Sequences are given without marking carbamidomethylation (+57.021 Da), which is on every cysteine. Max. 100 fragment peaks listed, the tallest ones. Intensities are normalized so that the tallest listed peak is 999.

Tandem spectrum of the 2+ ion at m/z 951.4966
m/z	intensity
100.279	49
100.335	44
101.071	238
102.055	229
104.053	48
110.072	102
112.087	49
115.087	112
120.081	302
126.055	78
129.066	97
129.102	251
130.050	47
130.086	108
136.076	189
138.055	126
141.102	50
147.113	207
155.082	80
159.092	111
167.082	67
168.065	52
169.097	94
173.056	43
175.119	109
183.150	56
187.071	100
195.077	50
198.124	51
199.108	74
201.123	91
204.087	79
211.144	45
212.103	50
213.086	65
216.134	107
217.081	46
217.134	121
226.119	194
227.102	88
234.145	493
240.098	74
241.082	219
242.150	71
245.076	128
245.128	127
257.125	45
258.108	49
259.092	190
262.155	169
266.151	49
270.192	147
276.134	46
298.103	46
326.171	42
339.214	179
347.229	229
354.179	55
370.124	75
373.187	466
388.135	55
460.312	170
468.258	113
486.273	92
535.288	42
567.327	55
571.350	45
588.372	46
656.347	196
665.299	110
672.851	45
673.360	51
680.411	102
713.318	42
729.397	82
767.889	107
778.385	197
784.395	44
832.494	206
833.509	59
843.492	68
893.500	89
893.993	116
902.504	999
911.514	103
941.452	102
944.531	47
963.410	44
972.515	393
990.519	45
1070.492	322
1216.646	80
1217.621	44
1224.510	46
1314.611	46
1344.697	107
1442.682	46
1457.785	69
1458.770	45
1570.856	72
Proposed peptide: RLS(ph)EVIYEPFQLLSK (almost certain)
Elemental formula: C85H137N20O27P; Calculated monoisotopic mass: 1900.9700 Da; Precursor mass error: +4.6 ppm; Matched intensity: 63%; Cleavages seen: 10 of 14; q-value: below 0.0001; Taxon: Homo sapiens; Measured neutral mass: 1900.979 Da; Order taken from the database: R1-L2, S3-V5, P9-F10
Assignments:
| m/z | ion |
|---|---|
| 101.071 | immonium Q |
| 102.055 | immonium E |
| 112.087 | immonium R-17 |
| 120.081 | immonium F |
| 129.102 | y1-18 |
| 130.086 | y1-17 |
| 136.076 | immonium Y |
| 147.113 | y1 |
| 199.108 | internal-EP-28 |
| 201.123 | internal-LS |
| 216.134 | y2-18 |
| 217.134 | internal-PF-28 |
| 227.102 | internal-EP |
| 234.145 | y2 |
| 242.150 | internal-QL |
| 245.128 | internal-PF |
| 270.192 | b2 |
| 276.134 | internal-FQ |
| 339.214 | b3-98 |
| 347.229 | y3 |
| 373.187 | internal-PFQ |
| 460.312 | y4 |
| 468.258 | b4-98 |
| 486.273 | internal-PFQL |
| 535.288 | b9-98^2 |
| 567.327 | b5-98 |
| 571.350 | y5-17 |
| 588.372 | y5 |
| 665.299 | b5 |
| 672.851 | b11-98^2 |
| 680.411 | b6-98 |
| 729.397 | b12-98^2 |
| 778.385 | b6 |
| 832.494 | y7 |
| 902.504 | prec-98^2 |
| 941.452 | b7 |
| 972.515 | b8-98 |
| 1070.492 | b8 |
| 1216.646 | b10-98 |
| 1314.611 | b10 |
| 1344.697 | b11-98 |
| 1442.682 | b11 |
| 1457.785 | b12-98 |
| 1570.856 | b13-98 |

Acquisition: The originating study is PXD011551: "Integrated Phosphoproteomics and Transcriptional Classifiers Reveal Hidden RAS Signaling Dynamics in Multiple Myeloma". The sample derives from Homo sapiens. Recorded for this sample: health: multiple myeloma; strain: MM.1S; extract: phosphopeptide enrichment (Fe3+-IMAC). The protease used was trypsin. The fragmentation method was HCD, and the measurements were made on Q Exactive Plus.